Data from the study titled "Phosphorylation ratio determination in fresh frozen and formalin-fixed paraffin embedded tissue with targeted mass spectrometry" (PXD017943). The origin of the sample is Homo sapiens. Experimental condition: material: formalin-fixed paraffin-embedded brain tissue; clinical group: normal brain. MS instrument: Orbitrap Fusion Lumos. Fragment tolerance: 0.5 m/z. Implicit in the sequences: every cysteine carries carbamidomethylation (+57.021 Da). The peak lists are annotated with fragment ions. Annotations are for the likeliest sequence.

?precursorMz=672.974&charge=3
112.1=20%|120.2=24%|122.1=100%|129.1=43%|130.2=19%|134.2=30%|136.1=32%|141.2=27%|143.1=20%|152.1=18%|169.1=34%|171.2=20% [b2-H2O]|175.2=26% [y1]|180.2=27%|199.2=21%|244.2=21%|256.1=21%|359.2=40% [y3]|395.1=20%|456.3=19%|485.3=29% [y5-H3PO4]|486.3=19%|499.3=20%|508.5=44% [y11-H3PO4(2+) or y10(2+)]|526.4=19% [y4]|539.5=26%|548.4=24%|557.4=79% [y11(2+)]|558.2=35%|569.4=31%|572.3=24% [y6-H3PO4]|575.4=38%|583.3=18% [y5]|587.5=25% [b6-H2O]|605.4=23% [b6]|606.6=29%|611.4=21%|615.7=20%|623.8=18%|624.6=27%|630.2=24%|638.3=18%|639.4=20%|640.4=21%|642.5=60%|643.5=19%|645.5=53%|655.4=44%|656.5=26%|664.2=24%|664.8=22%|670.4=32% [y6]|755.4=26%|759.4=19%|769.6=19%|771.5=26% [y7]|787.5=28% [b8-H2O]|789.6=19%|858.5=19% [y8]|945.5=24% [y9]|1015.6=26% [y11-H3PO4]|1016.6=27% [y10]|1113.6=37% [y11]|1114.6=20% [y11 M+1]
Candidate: TSSESIISVPASSTSGS(ph)PSR
Conf.: 0.98
PTMs: phosphorylation on S17 | Intensity explained: 33% | Cleavages seen: 11 of 19 | Neutral mass: 2015.900 Da | Order not fixed by the main ion series: T1-I6, I7-V9, P18-S19